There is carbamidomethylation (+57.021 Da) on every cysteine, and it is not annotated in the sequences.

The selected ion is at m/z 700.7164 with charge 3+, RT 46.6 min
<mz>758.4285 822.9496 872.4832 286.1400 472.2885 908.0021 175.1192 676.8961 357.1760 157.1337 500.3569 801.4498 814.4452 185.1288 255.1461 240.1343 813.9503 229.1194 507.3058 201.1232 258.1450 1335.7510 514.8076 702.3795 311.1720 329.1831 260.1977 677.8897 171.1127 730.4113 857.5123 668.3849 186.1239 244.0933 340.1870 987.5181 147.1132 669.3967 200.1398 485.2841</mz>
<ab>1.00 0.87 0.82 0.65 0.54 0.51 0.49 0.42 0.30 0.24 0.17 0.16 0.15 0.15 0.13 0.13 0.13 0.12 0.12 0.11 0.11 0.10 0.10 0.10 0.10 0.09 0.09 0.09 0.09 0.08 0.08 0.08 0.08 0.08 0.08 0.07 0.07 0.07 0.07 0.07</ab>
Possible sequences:
- GDLAVEYPLERVPMVQKR (very likely, 90%)
Modifications: none | Elemental formula: C93H154N26O27S | Error: +3.6 ppm | Share of listed intensity explained: 74% | Bonds covered: 7 of 17 | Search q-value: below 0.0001 | Observed mass: 2099.127 Da
Matched peaks: internal LA-CO (157.1337), internal AV (171.1127), y1 (175.1192), internal LA (185.1288), internal DL-CO (201.1232), internal DL (229.1194), a3 (258.1450), b3 (286.1400), a4 (329.1831), internal PLE (340.1870), b4 (357.1760), y8++ (507.3058), y11-NH3++ (668.3849), y11++ (676.8961), y6 (758.4285), y13-H2O++ (813.9503), y13-H2O++ iso1 (814.4452), y13++ (822.9496), y14++ (872.4832), y15++ (908.0021), y11-NH3 (1335.7510)

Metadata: Material from Streptomyces peucetius subsp. caesius was analysed. The digesting enzyme was trypsin. The peptide ions were fragmented by HCD; the mass spectrometer was Q Exactive HF.